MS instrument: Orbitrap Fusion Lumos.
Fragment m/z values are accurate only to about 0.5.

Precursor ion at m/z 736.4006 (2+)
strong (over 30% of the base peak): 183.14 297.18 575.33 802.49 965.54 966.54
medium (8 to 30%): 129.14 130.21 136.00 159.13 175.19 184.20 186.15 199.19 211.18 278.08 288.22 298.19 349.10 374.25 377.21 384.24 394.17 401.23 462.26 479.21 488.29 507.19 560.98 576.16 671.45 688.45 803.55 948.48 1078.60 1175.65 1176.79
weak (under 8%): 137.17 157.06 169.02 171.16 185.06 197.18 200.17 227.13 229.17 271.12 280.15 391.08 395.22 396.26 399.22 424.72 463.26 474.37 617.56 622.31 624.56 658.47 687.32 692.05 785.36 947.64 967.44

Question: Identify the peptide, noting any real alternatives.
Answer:
* [Ammonia-loss]-QGQPIYNISSLLR (confidence 99%)

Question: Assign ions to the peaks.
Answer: 136.00 (imm Y), 157.06 (y1-H2O), 169.02 (b2), 175.19 (y1), 271.12 (y2-NH3), 280.15 (b3-NH3), 288.22 (y2), 297.18 (b3), 377.21 (b4-NH3), 384.24 (y3-NH3), 394.17 (b4), 395.22 (b4 iso1), 401.23 (y3), 474.37 (y8-H2O²⁺), 479.21 (a5), 488.29 (y4), 507.19 (b5), 575.33 (y5), 576.16 (y5 iso1), 671.45 (y6-NH3), 688.45 (y6), 785.36 (y7-NH3), 802.49 (y7), 803.55 (y7 iso1), 947.64 (y8-H2O), 948.48 (y8-NH3), 965.54 (y8), 966.54 (y8 iso1), 1078.60 (y9), 1175.65 (y10), 1176.79 (y10 iso1)

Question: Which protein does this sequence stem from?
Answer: Syntaphilin (Snph, Q80U23), residues 452 to 464.

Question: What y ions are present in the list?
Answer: y1, y2, y3, y4, y5, y6, y7, y8, y9 and y10.

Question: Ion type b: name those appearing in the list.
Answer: b2, b3, b4 and b5.

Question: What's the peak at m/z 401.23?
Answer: m/z 401.23 is labelled y3, which refers to the last 3 residues (LLR), charge 1+.